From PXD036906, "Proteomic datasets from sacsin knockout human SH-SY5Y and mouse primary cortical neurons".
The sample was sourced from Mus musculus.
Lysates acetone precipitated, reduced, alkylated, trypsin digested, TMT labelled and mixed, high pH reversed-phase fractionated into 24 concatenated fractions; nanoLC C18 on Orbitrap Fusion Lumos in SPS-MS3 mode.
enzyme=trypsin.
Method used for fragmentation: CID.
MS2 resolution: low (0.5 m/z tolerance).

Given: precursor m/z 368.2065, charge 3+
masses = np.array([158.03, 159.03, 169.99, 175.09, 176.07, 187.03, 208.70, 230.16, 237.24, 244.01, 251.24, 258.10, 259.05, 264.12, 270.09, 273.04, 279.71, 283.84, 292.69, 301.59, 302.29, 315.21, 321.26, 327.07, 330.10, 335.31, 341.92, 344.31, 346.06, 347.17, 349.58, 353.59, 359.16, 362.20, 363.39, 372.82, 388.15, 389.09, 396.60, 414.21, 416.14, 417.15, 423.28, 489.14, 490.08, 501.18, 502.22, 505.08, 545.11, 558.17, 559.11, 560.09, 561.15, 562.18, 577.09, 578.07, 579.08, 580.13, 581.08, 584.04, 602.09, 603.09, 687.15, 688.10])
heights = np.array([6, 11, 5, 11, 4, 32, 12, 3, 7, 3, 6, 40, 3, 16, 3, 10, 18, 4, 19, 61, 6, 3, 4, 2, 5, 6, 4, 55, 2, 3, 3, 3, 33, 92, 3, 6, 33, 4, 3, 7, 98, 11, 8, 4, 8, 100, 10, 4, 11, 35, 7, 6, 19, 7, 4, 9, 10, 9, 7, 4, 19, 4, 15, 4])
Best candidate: [+229.1629]-SVVDGGSPR
Assignment confidence: weak
Annotation: 362.20 -> precursor-H2O 3+ | 344.31 -> y7 2+ or b5 2+ | 359.16 -> y3 | 388.15 -> a2 | 687.15 -> y7 or b5 | 208.70 -> y4 2+ | 175.09 -> y1